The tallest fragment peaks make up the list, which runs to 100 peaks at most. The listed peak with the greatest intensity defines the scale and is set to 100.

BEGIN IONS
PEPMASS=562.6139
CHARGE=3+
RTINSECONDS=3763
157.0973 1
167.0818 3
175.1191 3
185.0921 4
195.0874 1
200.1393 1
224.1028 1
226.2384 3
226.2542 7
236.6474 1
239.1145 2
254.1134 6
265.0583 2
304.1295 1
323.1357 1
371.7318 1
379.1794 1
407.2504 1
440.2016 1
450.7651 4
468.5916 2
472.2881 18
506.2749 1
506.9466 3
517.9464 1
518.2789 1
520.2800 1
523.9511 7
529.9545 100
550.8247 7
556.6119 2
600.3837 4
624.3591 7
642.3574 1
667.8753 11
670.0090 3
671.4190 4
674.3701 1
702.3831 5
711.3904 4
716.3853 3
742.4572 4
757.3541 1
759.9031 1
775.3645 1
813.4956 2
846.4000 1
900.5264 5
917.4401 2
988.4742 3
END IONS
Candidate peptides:
1. S(+79.97)PSSFSISAAAKPTVR (90%)
2. SPS(+79.97)SFSISAAAKPTVR (5%)
PTMs: phosphorylation on S1; Molecular formula: C70H117N20O26P; Precursor mass error: +0.8 ppm; Explained intensity: 83%; Backbone bonds with an ion: 12 of 15; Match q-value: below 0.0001; Protein's organism: Arabidopsis thaliana; Neutral mass: 1684.820 Da
Identified fragments (top candidate): {"precursor-H3PO4+++": 529.9545, "y4": 472.2881, "y13++": 667.8753, "y12++": 624.3591, "y11++": 550.8247, "b3-H3PO4": 254.1134, "y14-H2O++": 702.3831, "y9": 900.5264, "y6": 671.4190, "y14++": 711.3904, "y7": 742.4572, "y9++": 450.7651, "int. PS": 185.0921, "y5": 600.3837, "y15+++": 506.9466, "y1": 175.1191, "b11-H3PO4": 988.4742, "b2-H3PO4": 167.0818, "b2": 265.0583, "y8": 813.4956, "precursor-H2O+++": 556.6119, "b10-H3PO4": 917.4401, "b9-H3PO4": 846.4000, "y7++": 371.7318, "int. AK": 200.1393, "b8-H3PO4": 775.3645, "int. PS-CO": 157.0973, "y4++": 236.6474, "y8++": 407.2504}

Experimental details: Organism(s): Arabidopsis thaliana. Sample conditions: strain: Col-0; genotype: wild type; material: shoot; treatment: abscisic acid (ABA); dose: 50 µM; time: 90 min; extract: phosphopeptide enrichment (HAMMOC). Proteolytic enzyme: trypsin. The peptide ions were fragmented by HCD; the mass spectrometer was Q Exactive.